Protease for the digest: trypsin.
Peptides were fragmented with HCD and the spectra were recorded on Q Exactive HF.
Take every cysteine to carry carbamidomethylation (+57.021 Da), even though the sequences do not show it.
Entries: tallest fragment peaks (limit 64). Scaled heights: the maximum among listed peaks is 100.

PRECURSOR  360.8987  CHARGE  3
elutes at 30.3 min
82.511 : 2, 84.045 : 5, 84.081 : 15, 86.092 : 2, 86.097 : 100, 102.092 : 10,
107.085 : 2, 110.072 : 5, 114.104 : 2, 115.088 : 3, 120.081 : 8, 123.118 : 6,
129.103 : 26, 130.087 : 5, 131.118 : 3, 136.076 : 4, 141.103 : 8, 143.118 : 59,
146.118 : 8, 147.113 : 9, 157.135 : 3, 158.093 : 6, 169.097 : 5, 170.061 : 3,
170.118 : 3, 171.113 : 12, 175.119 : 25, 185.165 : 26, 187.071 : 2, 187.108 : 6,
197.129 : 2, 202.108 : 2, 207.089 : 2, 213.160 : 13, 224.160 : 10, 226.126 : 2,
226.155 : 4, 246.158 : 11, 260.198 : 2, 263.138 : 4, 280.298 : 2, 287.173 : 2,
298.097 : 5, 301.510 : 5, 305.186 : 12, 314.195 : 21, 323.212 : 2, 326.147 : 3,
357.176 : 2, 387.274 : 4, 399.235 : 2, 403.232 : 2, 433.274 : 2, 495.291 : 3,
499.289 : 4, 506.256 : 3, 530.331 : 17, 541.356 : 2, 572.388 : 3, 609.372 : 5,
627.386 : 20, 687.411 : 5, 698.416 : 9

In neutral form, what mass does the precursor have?
Multiplying (m/z − 1.00728) by 3 gives a neutral mass of 1079.674 Da.

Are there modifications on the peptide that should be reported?
Modifications to report: none.

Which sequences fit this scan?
{"GLIVAPPKTGK": "very strong, 99%"}

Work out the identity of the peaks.
84.081,imm. K-NH3
86.097,imm. L/I
129.103,y1-H2O
130.087,y1-NH3
141.103,internal-AP-CO
143.118,a2
147.113,y1
169.097,internal-AP
171.113,b2
185.165,internal-IV-CO
187.108,y2-NH3
213.160,internal-IV
226.155,internal-PK
287.173,y3-H2O
305.186,y3
314.195,y6++
433.274,y4
530.331,y5
609.372,y6-H2O
627.386,y6
698.416,y7